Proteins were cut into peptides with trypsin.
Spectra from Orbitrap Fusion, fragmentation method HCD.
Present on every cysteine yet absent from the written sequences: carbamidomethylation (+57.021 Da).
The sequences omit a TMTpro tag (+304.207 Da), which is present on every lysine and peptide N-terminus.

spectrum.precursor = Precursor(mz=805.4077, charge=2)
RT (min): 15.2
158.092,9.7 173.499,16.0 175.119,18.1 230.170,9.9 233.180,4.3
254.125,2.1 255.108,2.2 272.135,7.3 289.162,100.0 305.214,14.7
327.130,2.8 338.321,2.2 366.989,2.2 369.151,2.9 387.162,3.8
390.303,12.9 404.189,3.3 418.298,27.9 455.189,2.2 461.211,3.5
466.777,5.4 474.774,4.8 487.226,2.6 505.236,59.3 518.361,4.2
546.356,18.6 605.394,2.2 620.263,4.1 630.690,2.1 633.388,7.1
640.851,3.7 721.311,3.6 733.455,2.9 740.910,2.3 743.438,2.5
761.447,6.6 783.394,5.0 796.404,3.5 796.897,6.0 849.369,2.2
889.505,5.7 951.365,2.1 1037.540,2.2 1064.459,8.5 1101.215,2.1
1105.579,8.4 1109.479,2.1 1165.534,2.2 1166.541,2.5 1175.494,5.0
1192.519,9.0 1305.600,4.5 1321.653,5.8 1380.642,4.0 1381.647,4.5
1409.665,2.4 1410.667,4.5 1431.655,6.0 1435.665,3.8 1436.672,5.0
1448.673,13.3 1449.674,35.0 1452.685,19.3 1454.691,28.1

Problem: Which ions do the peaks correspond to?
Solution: 158.09 = y1-17 | 175.12 = y1 | 272.14 = y3-17 | 289.16 = y3 | 305.21 = cleaved tag | 387.16 = y4-17 | 390.30 = a1 | 404.19 = y4 | 418.30 = b1 | 487.23 = y5-18 | 505.24 = y5 | 518.36 = a2 | 546.36 = b2 | 605.39 = a3 | 620.26 = y6 | 633.39 = b3 | 721.31 = y7 | 733.46 = a4 | 743.44 = b4-18 | 761.45 = b4 | 796.40 = precursor-18^2+ | 796.90 = precursor-17^2+ | 849.37 = y8 | 889.51 = b5 | 1064.46 = y10 | 1105.58 = b7 | 1175.49 = y11-17 | 1192.52 = y11 | 1321.65 = b9

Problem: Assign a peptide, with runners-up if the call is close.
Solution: LQSQQTDTDGGR
Assignment confidence: confident, 99%
Next best: none close

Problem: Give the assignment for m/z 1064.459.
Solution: The identity of the m/z 1064.459 peak is y10: the last 10 residues (SQQTDTDGGR), charge 1+.

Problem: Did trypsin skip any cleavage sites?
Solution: None present.

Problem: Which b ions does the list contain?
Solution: b1, b2, b3, b4, b5, b7 and b9.

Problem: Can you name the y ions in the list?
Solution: y1, y3, y4, y5, y6, y7, y8, y10 and y11.